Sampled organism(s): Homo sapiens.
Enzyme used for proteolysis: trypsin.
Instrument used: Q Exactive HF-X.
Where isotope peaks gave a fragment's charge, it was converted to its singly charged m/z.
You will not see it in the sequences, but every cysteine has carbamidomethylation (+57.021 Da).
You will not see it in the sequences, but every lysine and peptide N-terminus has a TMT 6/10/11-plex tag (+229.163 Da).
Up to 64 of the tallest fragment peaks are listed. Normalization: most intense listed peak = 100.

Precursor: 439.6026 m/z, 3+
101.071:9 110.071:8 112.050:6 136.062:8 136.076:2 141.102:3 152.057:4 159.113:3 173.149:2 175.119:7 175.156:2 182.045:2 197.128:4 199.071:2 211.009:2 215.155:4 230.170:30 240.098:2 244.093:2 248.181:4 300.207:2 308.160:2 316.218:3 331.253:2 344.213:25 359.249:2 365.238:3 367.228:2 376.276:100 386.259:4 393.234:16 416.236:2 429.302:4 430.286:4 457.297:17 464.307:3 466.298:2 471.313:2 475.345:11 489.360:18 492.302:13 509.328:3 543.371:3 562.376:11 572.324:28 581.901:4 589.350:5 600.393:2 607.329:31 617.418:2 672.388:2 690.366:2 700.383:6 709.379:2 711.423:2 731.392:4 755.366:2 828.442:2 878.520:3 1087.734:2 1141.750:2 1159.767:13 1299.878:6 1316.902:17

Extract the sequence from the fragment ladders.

The precursor is at m/z 439.6026, its charge is 3+, and its neutral mass is 1315.786 Da.

y ladder, starting at 19.018 for water plus a proton, read from the C-terminus:
y1 376.276: +357.258 = K(+229.16)
y2 489.360: +113.084 = L/I
y3 617.418: +128.058 = Q
Last y -> MH+ (whole peptide): 699.38 = a gap of unknown composition

Reading from the N-terminal end, the b series starts at a proton (1.007):
b1 344.213: +343.206 = N with the terminal +229.16
b2 457.297: +113.084 = L/I
b3 572.324: +115.027 = D
b4 700.383: +128.059 = Q
b5 828.442: +128.059 = Q
Last b ion to whole peptide (MH+, less water): 470.34 = a gap, perhaps K(+229.16) + L/I

This spectrum was matched to NIDQQIK, which has a computed mass of 1315.787 Da. The ladders do not distinguish L from I.

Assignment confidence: confident, 99%
Fragment matches: [(101.071, "Q immonium"), (230.170, "cleaved tag"), (244.093, "int(DQ)"), (316.218, "a1+"), (344.213, "b1+"), (359.249, "y1-NH3+"), (376.276, "y1+"), (429.302, "a2+"), (457.297, "b2+"), (489.360, "y2+"), (572.324, "b3+"), (600.393, "y3-NH3+"), (617.418, "y3+"), (672.388, "a4+"), (700.383, "b4+"), (828.442, "b5+")]